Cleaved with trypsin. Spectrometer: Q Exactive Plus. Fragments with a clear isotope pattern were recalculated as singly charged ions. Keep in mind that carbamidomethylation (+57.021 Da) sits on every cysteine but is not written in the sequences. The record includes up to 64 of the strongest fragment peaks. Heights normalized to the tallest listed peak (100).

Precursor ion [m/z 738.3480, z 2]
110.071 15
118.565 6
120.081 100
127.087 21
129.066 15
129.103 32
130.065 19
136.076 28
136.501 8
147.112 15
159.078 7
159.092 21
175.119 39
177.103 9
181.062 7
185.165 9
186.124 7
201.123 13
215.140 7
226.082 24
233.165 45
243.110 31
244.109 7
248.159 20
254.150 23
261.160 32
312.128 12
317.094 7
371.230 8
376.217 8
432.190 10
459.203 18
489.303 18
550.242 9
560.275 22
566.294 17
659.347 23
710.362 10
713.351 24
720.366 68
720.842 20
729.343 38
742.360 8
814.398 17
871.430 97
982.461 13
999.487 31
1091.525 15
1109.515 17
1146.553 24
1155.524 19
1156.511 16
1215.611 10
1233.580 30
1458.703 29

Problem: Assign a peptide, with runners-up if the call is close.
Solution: QNSFQGTFVYER (very high)

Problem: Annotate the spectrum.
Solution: 120.081 [imm(F)], 871.430 [y7], 175.119 [y1], 729.343 [parent-H2O++], 243.110 [b2], 999.487 [y8], 1233.580 [y10], 136.076 [imm(Y)], 713.351 [y5], 1146.553 [y9], 226.082 [b2-NH3], 1155.524 [b10-NH3], 459.203 [b4-H2O], 814.398 [y6], 566.294 [y4], 982.461 [y8-NH3], 312.128 [b3-H2O], 159.078 [internal-GT]

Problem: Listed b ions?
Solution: b2.

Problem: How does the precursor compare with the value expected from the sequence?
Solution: Error -1.8 ppm vs. calculated m/z 738.3493.

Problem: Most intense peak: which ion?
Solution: The ion imm(F) gives the peak at m/z 120.081; it corresponds to the immonium ion of phenylalanine.

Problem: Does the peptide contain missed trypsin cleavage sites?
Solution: Zero missed sites.